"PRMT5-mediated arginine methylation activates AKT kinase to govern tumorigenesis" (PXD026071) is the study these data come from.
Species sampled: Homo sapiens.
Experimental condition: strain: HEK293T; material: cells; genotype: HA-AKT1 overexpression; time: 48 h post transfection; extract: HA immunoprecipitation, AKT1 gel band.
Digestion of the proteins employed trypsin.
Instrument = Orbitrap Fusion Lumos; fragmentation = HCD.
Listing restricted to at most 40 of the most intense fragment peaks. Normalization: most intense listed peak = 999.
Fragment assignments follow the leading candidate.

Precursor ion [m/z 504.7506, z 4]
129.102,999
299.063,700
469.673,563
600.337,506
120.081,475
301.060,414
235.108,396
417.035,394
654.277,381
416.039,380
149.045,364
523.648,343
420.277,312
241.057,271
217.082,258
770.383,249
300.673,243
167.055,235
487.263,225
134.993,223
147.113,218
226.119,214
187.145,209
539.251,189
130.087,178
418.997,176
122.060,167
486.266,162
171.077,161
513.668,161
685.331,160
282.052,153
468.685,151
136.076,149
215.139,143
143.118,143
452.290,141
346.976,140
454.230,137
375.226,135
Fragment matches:
| m/z | ion |
|---|---|
| 147.113 | y1 |
| 539.251 | y5 |
| 654.277 | y6 |
| 685.331 | y12++ |
| 770.383 | y14++ |
| 215.139 | b2 |
| 129.102 | y1-H2O |
| 130.087 | y1-NH3 |
| 187.145 | a2 |
| 120.081 | immonium F |
Possible peptides:
1. ITDFGLC(cam)KEGIKDGATM(diox)K (40%)